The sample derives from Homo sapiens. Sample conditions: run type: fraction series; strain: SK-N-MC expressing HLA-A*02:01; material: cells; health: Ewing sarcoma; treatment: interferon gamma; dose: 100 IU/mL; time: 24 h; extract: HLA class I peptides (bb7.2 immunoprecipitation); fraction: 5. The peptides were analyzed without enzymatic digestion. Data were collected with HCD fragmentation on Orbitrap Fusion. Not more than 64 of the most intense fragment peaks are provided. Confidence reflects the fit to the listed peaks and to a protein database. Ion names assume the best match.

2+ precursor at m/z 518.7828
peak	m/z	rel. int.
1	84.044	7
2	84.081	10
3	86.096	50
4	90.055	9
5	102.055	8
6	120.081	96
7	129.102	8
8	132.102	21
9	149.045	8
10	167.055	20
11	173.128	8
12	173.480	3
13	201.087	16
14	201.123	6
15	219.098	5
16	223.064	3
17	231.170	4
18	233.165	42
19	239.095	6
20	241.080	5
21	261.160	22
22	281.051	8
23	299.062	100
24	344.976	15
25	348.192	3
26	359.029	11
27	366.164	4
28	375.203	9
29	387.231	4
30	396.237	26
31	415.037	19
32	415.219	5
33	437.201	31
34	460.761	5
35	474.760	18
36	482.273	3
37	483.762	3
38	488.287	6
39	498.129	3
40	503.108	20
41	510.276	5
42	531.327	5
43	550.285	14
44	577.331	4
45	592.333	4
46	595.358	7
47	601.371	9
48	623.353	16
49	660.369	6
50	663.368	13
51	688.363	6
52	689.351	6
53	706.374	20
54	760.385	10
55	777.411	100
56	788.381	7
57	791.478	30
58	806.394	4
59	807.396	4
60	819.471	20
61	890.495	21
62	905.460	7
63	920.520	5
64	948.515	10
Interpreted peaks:
132.102  y(1) +L
231.170  y(2) +V
201.123  b(2) +SL
348.192  b(3) +F
806.394  b(7)
905.460  b(8) +V
788.381  b(7)-H2O
173.128  a(2)
84.044  imm(E-H2O)
86.096  imm(L/I)
102.055  imm(E)
120.081  imm(F)
807.396  b(7) 13C
ID: SLFLDTEVL
Reliability: likely, 70%
Observed mass: 1035.551 Da